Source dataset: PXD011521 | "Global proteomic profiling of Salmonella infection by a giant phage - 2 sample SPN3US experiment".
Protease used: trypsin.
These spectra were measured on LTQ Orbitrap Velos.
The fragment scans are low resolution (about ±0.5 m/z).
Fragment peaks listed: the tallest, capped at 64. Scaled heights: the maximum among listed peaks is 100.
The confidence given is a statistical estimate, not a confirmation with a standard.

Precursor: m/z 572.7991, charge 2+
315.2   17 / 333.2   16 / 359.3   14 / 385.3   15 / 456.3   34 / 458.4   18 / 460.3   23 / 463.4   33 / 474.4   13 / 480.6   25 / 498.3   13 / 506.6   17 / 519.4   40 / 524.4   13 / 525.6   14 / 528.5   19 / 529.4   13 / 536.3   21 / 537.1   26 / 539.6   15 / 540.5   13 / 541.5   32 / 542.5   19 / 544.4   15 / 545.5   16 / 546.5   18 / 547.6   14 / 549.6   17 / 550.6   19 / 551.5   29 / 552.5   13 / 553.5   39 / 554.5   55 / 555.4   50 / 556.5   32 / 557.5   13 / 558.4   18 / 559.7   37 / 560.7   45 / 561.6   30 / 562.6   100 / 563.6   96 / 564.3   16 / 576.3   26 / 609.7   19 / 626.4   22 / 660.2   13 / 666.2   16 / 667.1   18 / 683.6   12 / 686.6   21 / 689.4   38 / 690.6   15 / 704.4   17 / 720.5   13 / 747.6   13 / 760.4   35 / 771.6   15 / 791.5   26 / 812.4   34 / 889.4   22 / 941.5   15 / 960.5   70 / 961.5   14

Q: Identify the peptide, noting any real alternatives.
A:
#1 AIAEALGWEGK (99%)

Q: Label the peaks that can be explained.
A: 333.2 y3; 519.4 y4; 576.3 y5; 689.4 y6; 760.4 y7; 889.4 y8; 960.5 y9; 385.3 b4; 456.3 b5; 626.4 b7; 812.4 b8; 941.5 b9; 315.2 y3-H2O; 690.6 y6 isotope; 961.5 y9 isotope

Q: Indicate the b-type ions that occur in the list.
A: b4, b5, b7, b8 and b9.

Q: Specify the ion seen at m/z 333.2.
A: The peak at m/z 333.2 is the ion y3, which here means the last 3 residues (EGK), charge 1+.

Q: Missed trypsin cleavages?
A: None were missed.

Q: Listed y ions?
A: y3, y4, y5, y6, y7, y8 and y9.